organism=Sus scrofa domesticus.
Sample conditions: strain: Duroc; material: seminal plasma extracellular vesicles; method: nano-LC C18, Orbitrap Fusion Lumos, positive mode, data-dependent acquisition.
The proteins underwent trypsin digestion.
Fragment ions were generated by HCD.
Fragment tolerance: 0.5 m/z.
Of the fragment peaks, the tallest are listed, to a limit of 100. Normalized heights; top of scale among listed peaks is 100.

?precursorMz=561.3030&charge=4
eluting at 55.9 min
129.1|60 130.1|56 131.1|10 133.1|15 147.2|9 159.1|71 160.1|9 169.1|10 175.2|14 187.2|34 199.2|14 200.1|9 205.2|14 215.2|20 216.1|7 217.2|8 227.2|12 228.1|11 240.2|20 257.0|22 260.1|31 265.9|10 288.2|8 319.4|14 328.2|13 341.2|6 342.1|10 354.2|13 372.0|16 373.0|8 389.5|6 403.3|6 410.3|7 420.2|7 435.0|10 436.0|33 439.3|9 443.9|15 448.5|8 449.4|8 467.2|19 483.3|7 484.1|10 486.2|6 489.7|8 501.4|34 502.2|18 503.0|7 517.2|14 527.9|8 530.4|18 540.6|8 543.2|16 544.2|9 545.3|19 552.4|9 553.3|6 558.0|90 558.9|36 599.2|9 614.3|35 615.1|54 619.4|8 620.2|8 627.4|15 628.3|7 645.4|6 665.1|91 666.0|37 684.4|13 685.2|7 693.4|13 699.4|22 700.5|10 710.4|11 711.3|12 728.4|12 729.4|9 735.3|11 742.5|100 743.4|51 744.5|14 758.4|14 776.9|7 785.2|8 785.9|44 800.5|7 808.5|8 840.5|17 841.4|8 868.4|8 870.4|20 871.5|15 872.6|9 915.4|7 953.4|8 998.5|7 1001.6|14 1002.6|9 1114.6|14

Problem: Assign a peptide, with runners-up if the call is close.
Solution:
* (pyro)-QKNLC(cam)TWTILMKPDQKVR (prob. 99%)

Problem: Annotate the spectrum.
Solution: 175.2 = y(1); 530.4 = y(4); 265.9 = y(4)++; 645.4 = y(5); 742.5 = y(6); 870.4 = y(7); 436.0 = y(7)++; 1001.6 = y(8); 1114.6 = y(9); 558.0 = y(9)++; 665.1 = y(11)++; 443.9 = y(11)+++; 808.5 = y(13)++; 240.2 = b(2); 354.2 = b(3); 467.2 = b(4); 728.4 = b(6); 710.4 = b(6)-H2O; 998.5 = b(8)-NH3; 439.3 = a(4); 501.4 = y(8)++ or b(12)+++; 614.3 = y(10)++ or b(15)+++; 627.4 = b(5) or y(5)-H2O; 711.3 = b(6)-NH3 or y(17)+++; 159.1 = imm(W); 743.4 = y(6) 13C; 1002.6 = y(8) 13C

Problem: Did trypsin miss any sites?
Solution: 2 (after K2 and K16).

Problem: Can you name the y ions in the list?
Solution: y1, y4, y5, y6, y7, y8, y9, y11 and y13.